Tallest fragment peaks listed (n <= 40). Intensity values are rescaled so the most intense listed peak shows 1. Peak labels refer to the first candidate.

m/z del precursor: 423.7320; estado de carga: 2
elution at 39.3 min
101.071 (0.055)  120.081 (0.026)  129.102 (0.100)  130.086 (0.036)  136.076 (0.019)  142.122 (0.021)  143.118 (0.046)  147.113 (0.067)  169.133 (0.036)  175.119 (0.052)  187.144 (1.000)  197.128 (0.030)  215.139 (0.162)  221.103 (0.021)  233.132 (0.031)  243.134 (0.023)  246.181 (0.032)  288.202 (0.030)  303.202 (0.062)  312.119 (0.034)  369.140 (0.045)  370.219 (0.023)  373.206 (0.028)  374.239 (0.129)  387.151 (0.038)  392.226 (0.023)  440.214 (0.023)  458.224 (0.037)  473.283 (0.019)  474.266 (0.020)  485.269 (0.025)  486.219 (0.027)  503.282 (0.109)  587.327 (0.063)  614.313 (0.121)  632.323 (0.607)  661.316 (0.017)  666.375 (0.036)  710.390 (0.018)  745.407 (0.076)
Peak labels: 147.113 y1 +K | 246.181 y2 +V | 303.202 y3 +G | 374.239 y4 +A | 503.282 y5 +E | 632.323 y6 +E | 745.407 y7 +L | 373.206 y7++ | 215.139 b2 +TL | 129.102 y1-H2O | 130.086 y1-NH3 | 485.269 y5-H2O | 614.313 y6-H2O | 197.128 b2-H2O | 187.144 a2 | 243.134 internal LE | 387.151 internal EEAG
Possible identities:
- TLEEAGVK, 0.99
Mods: none
Chemical formula: C36H63N9O14
Monoisotopic mass: 845.4494 Da
Mass error: -0.0 ppm
Matched intensity: 79%
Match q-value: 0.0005
Observed mass: 845.449 Da

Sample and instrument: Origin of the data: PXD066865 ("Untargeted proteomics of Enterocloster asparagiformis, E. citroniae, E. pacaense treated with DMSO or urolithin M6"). Sample conditions: material: cell lysate; treatment: vehicle (DMSO); time: 4 h. The proteins underwent trypsin digestion. Instrument of acquisition: Orbitrap Fusion.